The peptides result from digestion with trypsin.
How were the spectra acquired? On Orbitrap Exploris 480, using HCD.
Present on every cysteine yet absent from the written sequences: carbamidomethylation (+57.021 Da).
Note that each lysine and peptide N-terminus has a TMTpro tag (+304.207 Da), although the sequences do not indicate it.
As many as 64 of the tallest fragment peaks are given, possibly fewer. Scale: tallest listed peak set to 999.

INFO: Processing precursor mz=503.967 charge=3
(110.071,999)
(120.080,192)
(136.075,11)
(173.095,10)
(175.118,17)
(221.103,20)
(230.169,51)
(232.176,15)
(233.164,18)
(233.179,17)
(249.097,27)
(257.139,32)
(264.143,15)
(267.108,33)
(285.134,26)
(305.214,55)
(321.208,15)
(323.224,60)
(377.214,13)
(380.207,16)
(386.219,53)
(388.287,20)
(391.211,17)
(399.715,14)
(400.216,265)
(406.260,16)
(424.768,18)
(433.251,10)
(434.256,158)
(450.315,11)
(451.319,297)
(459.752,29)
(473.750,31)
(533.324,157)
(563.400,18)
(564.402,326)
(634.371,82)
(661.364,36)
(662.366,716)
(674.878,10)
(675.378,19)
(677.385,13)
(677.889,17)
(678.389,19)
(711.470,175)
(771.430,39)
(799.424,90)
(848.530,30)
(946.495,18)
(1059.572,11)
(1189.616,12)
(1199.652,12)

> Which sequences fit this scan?
EVEHFLK [0.99]

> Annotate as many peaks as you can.
immonium H	110.071
immonium F	120.080
internal-EH-H2O	249.097
internal-HF-CO	257.139
internal-EH	267.108
internal-HF	285.134
tag ion	305.214
b4-H2O^2	391.211
b4^2	400.216
a1	406.260
y4^2	424.768
b1	434.256
y1	451.319
b5^2	473.750
b2	533.324
y2	564.402
a3	634.371
b3	662.366
y3	711.470
a4	771.430
b4	799.424
y4	848.530
b5	946.495
b6	1059.572